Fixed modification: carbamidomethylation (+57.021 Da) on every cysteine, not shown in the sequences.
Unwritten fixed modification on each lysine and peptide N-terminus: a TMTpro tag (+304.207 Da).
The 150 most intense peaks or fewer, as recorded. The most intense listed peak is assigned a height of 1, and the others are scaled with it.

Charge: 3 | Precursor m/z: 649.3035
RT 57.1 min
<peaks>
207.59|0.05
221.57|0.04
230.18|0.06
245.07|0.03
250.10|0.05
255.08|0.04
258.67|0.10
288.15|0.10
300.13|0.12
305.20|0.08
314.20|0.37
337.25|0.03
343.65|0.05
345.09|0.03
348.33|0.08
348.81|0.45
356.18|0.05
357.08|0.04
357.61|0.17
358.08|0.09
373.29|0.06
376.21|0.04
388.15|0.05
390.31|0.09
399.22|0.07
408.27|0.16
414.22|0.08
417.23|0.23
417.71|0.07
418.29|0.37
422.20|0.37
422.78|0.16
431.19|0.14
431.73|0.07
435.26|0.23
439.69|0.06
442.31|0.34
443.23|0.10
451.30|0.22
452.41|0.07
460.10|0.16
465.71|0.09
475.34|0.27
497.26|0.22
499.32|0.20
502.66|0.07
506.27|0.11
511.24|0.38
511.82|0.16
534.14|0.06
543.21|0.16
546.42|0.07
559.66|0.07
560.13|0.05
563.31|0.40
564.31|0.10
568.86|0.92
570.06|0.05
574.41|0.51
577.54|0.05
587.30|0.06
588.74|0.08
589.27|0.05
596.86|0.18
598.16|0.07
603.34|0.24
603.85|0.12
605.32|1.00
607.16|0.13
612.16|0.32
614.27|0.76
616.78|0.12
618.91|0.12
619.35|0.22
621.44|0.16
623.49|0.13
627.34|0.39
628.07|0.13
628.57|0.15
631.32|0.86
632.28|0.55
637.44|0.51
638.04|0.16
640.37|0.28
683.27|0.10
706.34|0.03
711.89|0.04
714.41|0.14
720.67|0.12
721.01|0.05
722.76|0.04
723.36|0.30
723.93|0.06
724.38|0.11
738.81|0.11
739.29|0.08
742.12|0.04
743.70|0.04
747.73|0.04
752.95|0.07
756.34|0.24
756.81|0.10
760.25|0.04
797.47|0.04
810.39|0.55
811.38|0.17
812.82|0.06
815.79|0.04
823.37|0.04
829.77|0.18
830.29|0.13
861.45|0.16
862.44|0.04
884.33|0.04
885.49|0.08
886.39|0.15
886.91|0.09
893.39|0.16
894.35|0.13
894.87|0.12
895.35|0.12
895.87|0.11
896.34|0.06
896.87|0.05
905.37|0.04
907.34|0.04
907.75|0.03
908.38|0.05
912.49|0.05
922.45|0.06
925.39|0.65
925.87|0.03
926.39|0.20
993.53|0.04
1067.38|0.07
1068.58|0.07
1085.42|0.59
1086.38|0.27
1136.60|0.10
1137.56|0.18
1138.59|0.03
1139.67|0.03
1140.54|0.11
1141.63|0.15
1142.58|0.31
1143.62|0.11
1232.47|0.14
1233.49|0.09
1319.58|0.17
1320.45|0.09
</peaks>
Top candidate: HGQSFCDSCGAFLR (prob. 99%)
Matched intensity: 39%
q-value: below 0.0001
Protein's organism: Streptomyces formicae
Measured neutral mass: 1944.889 Da
Residues whose order the peaks leave open: none
Fragment assignments: y2 (288.15) | y3 (435.26) | y4 (506.27) | y5 (563.31) | y6 (723.36) | y7 (810.39) | y8 (925.39) | y9 (1085.42) | y9++ (543.21) | y10 (1232.47) | y10++ (616.78) | y11 (1319.58) | y13++ (752.95) | b1 (442.31) | b2 (499.32) | b3 (627.34) | b3++ (314.20) | b4 (714.41) | b5 (861.45) | b5++ (431.19) | b6++ (511.24) | b7 (1136.60) | b7++ (568.86) | b8++ (612.16) | b11++ (756.34) | b12++ (829.77) | b13++ (886.39) | y3-H2O (417.23) | y6-NH3 (706.34) | y9-H2O (1067.38) | b8-H2O++ (603.34) | b9-H2O++ (683.27) | a1 (414.22) | b1 M+1 (443.23) | y5 M+1 (564.31) | y7 M+1 (811.38) | b5 M+1 (862.44) | y9 M+1 (1086.38) | y10 M+1 (1233.49) | y11 M+1 (1320.45)

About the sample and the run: Source species: Streptomyces formicae. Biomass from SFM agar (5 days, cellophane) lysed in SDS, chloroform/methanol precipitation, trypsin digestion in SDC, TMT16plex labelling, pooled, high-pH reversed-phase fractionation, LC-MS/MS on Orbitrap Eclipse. Digested with trypsin. Mass spectrometer: Orbitrap Eclipse. Fragmentation method: CID. Fragment tolerance: 0.5 m/z.